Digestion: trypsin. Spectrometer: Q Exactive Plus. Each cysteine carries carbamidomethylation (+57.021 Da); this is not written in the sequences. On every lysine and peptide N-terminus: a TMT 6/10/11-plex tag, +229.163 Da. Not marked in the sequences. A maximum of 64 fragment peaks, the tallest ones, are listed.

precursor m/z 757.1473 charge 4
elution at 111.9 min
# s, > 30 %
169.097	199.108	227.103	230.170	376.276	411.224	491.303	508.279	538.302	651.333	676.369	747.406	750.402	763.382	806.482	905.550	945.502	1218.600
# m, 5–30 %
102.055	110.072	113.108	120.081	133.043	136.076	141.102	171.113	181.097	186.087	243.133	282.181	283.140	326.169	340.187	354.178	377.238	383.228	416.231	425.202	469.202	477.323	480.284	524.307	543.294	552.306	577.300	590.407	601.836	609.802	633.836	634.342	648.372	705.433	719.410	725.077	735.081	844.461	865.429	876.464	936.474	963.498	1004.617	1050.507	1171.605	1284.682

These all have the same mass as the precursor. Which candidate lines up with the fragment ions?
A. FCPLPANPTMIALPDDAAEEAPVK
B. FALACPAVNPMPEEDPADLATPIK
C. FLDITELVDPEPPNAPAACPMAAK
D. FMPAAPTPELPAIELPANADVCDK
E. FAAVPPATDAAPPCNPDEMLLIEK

The peptide is FMPAAPTPELPAIELPANADVCDK (D). In terms of matched b and y ions, the counts are 4 for A, 2 for B, 2 for C, 17 for D and 2 for E.

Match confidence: confident
Assignments: 376.276: y1, 491.303: y2, 651.333: y3, 326.169: y3++, 750.402: y4, 865.429: y5, 1050.507: y7, 1218.600: y9, 609.802: y9++, 377.238: b1, 508.279: b2, 676.369: b4, 747.406: b5, 844.461: b6, 945.502: b7, 1171.605: b9, 1284.682: b10, 480.284: a2, 648.372: a4, 719.410: a5, 282.181: int. LPA, 283.140: int. PAN, 340.187: int. PEL, 354.178: int. PANA, 411.224: int. ELPA, 425.202: int. PTPE, 469.202: int. PANAD, 524.307: int. PAIEL, 102.055: imm(E), 120.081: imm(F), 133.043: imm(C(cam)), 230.170: whole tag